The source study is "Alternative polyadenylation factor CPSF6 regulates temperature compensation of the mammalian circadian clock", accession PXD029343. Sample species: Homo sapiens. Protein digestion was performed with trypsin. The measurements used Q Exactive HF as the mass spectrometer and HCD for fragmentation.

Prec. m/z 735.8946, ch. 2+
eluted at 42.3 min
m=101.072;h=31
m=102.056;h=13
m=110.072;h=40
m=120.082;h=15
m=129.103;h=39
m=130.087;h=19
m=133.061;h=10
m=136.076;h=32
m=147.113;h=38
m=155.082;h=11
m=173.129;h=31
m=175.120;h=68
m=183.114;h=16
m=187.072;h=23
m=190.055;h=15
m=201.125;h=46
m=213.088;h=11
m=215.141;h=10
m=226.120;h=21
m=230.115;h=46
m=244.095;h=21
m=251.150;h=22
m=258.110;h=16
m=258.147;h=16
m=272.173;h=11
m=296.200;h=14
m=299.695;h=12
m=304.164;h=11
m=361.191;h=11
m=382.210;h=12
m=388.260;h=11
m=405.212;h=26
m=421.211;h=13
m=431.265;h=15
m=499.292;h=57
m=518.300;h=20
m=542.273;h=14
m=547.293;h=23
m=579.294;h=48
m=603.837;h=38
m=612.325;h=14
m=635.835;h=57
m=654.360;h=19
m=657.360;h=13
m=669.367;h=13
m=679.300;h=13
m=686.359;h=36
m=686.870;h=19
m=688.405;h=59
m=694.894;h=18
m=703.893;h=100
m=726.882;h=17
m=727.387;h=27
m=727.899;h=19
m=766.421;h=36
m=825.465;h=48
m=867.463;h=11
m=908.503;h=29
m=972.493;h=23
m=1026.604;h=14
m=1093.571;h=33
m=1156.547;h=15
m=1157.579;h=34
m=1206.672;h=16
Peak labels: [(703.89, "prec-CH4SO²⁺"), (175.12, "y1"), (688.41, "y6"), (635.84, "y11²⁺"), (499.29, "b5"), (579.29, "y10²⁺"), (825.47, "y7"), (201.13, "b2"), (110.07, "immonium H"), (603.84, "y11-CH4SO²⁺"), (686.36, "y12²⁺"), (1157.58, "y10"), (173.13, "a2"), (101.07, "immonium Q"), (908.50, "y8-CH4SO"), (727.39, "prec-NH3²⁺"), (405.21, "y3"), (972.49, "y8"), (547.29, "y10-CH4SO²⁺"), (518.30, "y4"), (654.36, "y12-CH4SO²⁺"), (726.88, "prec-H2O²⁺"), (183.11, "b2-H2O"), (1206.67, "y11-CH4SO"), (542.27, "y9-NH3²⁺"), (296.20, "b3-H2O"), (102.06, "immonium E"), (304.16, "y2"), (215.14, "internal TL")]
Match: VTLGQM[+15.9949]HGLLTER
Match confidence: firm, 99%
Not ruled out: none in contention
PTMs: oxidation on M6 | Cleavages seen: 10 of 12 | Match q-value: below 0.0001 | Measured neutral mass: 1469.775 Da